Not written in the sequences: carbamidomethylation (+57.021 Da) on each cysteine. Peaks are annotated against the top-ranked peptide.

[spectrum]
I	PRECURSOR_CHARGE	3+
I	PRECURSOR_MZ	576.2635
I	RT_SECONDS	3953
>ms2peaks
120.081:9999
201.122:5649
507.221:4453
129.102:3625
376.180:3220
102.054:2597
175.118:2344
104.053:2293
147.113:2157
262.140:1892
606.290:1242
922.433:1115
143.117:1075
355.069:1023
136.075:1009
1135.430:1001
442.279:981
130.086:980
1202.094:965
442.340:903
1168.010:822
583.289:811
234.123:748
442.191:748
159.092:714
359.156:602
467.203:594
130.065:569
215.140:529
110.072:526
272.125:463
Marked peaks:
ion	m/z
immonium F	120.081
b2	201.122
y4	507.221
y1-H2O	129.102
y3	376.180
immonium E	102.054
immonium M	104.053
y1	147.113
y2	262.140
y5	606.290
y1-NH3	130.086
y3-NH3	359.156
Top candidate: LSDNGMLENFVMNDK
Estimated confidence: probable
Mods: none
Calculated mass: 1725.7702 Da
Backbone bonds with an ion: 6 of 14
Source protein: ATPase BadF/BadG/BcrA/BcrD type domain-containing protein (HMPREF9195_01435, A0AA87TER3)
Order not fixed by the main ion series: L1-S2, D3-F10

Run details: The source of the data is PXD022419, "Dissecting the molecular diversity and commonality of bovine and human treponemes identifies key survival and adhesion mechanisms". Conditions of this sample: material: cell pellet. Proteins were cut into peptides with trypsin. Data acquired on Q Exactive.